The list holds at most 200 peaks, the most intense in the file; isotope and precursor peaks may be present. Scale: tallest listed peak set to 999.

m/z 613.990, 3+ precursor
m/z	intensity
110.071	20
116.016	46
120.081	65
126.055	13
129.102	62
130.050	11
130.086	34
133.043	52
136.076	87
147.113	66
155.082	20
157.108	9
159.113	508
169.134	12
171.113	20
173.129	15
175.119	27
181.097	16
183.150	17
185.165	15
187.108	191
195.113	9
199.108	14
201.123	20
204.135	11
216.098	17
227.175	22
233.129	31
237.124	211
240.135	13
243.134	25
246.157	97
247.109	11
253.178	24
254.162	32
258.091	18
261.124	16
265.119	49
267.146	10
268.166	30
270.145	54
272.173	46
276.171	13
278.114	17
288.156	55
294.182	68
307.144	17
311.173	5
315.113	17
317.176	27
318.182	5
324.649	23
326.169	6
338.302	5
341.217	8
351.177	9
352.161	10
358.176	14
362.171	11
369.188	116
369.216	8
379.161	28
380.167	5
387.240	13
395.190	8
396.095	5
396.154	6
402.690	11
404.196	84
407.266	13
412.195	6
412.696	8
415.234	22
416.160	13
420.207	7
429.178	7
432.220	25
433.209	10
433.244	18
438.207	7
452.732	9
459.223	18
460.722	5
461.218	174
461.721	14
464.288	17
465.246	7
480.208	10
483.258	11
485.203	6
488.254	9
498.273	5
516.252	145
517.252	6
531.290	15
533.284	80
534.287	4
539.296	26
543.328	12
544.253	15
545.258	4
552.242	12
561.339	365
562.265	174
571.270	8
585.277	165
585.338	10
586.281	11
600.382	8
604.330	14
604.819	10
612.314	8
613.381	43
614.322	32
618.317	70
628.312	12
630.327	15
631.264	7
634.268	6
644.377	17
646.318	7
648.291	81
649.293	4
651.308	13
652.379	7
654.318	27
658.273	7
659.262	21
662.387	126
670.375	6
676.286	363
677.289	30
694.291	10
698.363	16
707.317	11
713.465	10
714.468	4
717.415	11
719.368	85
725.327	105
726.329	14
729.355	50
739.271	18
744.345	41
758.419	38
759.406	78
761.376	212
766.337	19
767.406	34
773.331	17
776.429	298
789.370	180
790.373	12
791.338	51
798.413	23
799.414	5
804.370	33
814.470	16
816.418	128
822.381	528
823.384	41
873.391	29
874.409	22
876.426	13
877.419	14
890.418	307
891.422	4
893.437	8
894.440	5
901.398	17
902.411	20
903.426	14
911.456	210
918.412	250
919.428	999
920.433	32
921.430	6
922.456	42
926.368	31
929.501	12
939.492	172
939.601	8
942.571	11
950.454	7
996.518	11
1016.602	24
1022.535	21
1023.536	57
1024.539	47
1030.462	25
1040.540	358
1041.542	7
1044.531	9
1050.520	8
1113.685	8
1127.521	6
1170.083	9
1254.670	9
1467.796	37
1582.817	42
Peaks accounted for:
  157.108 y1-H2O
  175.119 y1
  181.097 y3^2
  240.135 b3-H2O
  246.157 y2
  432.220 y4
  531.290 y5
  618.317 y6
  719.368 y7
  798.413 y8-H2O
  799.414 y8-H2O M+1
  816.418 y8
  893.437 b9-H2O
  894.440 b9-H2O M+1
  911.456 b9
  929.501 y9
  1044.531 y10
  1254.670 y12
  1467.796 y14
  1582.817 y15
Peptide call: GSIDGRPIDLPTSVADAR
Assignment confidence: probable
PTMs: none
Theoretical neutral mass: 1838.9486 Da
Bonds covered: 13 of 17
Neutral mass: 1838.948 Da

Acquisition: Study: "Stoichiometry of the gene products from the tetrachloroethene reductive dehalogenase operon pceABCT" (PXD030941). The protease used was trypsin. Data acquired on Orbitrap Exploris 480.